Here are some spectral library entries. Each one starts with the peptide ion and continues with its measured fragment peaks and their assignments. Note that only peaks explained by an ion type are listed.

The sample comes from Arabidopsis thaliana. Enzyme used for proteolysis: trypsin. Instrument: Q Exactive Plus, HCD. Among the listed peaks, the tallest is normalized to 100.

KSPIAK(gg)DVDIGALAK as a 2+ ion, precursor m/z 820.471
129.102[29] <y1-H2O>
130.086[4] <y1-NH3>
147.113[15] <y1>
183.149[5] <int(PI-CO)>
185.092[4] <int(SP)>
198.123[4] <b2-H2O>
200.140[3] <y2-H2O>
211.144[5] <int(PI)>
216.134[7] <b2>
218.150[20] <y2>
242.151[3] <int(IGA)>
282.181[5] <int(PIA)>
298.175[3] <int(SPI)>
331.233[11] <y3>
369.214[3] <int(SPIA)>
426.272[6] <b4>
459.292[8] <y5>
479.301[2] <b5-H2O>
497.310[3] <b5>
572.374[24] <y6>
607.835[9] <y11 2+>
655.355[10] <b12 2+>
655.873[6] <y12-NH3 2+>
664.385[2] <y12 2+>
687.404[6] <y7>
711.903[3] <b13 2+>
712.408[4] <b13 2+ iso1>
712.907[100] <y13 2+>
739.449[4] <b6>
747.418[12] <b14 2+>
756.425[33] <y14 2+>
786.465[9] <y8>
811.471[12] <prec-H2O 2+>
811.962[13] <prec-NH3 2+>
854.471[5] <b7>
901.497[19] <y9>
953.547[4] <b8>
1068.559[12] <b9>
1143.628[10] <y10>
1181.643[5] <b10>
1214.676[19] <y11>
1309.718[6] <b12>
1327.771[4] <y12>
1422.796[5] <b13>
1423.801[5] <b13 iso1>
1424.795[10] <y13>
1493.826[4] <b14>
1511.841[5] <y14>
Confidence in the match: high

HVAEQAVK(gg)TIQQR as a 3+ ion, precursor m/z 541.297
101.071[10] <Q immonium>
110.072[64] <H immonium>
143.118[9] <int(VA-CO)>
171.113[9] <int(VA)>
175.119[38] <y1>
187.144[12] <int(TI-CO)>
209.139[19] <a2>
215.138[8] <int(TI)>
237.135[31] <b2>
283.139[12] <b5 2+>
303.176[15] <y2>
314.181[8] <y5-H2O 2+>
344.192[9] <int(K(gg)T)>
431.234[26] <y3>
437.211[10] <b4>
444.257[17] <y6 2+>
493.791[10] <y7 2+>
535.294[12] <prec-H2O 3+>
544.319[31] <y4>
565.273[33] <b5>
608.310[6] <a6>
636.302[54] <b6>
645.366[100] <y5>
707.385[9] <a7>
735.374[40] <b7>
887.507[52] <y6>
986.570[11] <y7>
Confidence in the match: high

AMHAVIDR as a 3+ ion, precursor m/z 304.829
104.053[16] <M immonium>
110.071[82] <H immonium>
112.087[5] <R-NH3 immonium>
157.108[5] <y1-H2O>
158.092[11] <y1-NH3>
175.089[8] <a2>
175.119[100] <y1>
202.119[4] <y3 2+>
273.118[16] <y2-NH3>
290.145[71] <y2>
308.171[4] <int(HAV)>
322.132[9] <b3-H2O>
340.143[51] <b3>
355.700[61] <y6 2+>
383.186[6] <a4>
386.203[6] <y3-NH3>
403.229[70] <y3>
411.175[29] <b4>
421.221[21] <y7 2+>
439.214[4] <int(MHAV)>
502.296[29] <y4>
573.335[96] <y5>
710.393[13] <y6>
Confidence in the match: high

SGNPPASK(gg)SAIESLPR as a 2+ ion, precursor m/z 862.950
157.133[5] <int(AI-CO)>
175.118[2] <y1>
185.128[5] <int(AI)>
201.125[2] <int(SL)>
259.103[6] <b3>
266.149[2] <int(PPA)>
272.172[5] <y2>
339.128[3] <b4-NH3>
356.157[2] <b4>
472.286[3] <y4>
507.227[1] <b6-NH3>
524.245[1] <b6>
601.328[4] <y5>
611.285[1] <b7>
685.368[6] <y12 2+>
714.412[1] <y6>
724.895[3] <y13-H2O 2+>
733.901[100] <y13 2+>
785.453[2] <y7>
790.926[2] <y14 2+>
853.420[2] <b8>
853.945[2] <prec-H2O 2+>
854.436[10] <prec-NH3 2+>
872.488[6] <y8>
1114.613[3] <y9>
1201.669[6] <y10>
1369.740[12] <y12>
1466.789[2] <y13>
Confidence in the match: high

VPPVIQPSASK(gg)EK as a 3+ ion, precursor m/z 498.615
101.071[42] <Q immonium>
102.055[21] <E immonium>
129.102[100] <y1-H2O>
130.086[34] <y1-NH3>
147.113[59] <y1>
169.133[67] <a2>
197.128[67] <b2>
258.145[20] <y2-H2O>
294.182[12] <b3>
310.211[15] <int(PVI)>
393.248[27] <b4>
407.264[18] <int(PPVI)>
430.727[49] <y7 2+>
438.273[11] <int(PVIQ)>
485.744[9] <y8-H2O 2+>
506.337[31] <b5>
518.294[11] <y3>
535.325[28] <int(PPVIQ)>
605.323[20] <y4>
634.391[19] <b6>
649.359[27] <y11 2+>
676.361[33] <y5>
697.883[10] <y12 2+>
698.384[14] <y12 2+ iso1>
763.388[22] <y6>
860.445[70] <y7>
Confidence in the match: high